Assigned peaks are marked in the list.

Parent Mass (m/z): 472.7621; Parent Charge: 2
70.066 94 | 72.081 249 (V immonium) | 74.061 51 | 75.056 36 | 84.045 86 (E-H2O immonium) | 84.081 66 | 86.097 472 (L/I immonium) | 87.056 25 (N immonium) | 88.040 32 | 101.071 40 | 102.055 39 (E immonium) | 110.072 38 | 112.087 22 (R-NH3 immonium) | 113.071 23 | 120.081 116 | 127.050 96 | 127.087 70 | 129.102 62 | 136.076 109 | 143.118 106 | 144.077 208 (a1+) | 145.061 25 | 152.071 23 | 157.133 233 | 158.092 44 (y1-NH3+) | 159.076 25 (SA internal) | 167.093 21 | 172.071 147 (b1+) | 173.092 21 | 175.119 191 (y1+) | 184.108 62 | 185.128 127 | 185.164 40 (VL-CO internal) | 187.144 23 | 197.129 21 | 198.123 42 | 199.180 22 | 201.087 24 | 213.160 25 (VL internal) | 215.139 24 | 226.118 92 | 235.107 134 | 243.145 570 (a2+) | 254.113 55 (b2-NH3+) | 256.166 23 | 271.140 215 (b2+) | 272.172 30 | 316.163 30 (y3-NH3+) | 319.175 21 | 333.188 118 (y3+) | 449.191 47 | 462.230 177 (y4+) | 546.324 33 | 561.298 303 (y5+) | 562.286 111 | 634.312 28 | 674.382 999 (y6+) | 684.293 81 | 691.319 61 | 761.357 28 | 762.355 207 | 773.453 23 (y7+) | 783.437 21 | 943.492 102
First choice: (cam)-NVLVESAR
Estimated confidence: 85%
Could also be: other - 15%
Modifications: carbamidomethylation on the N-terminus
Chemical formula: C39H69N13O14
Calculated monoisotopic mass: 943.5087 Da
Error: +1.0 ppm
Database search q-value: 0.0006

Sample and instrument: The sample is from Pseudomonas aeruginosa BWHPSA046. The sample: strain: PAO1; material: total cell lysate; extract: streptavidin enrichment of desthiobiotin-clicked proteins. Protein digestion was performed with trypsin. Spectra from Q Exactive Plus. The peak lists were processed by MaxQuant, which moves fragments of known charge to their 1+ m/z.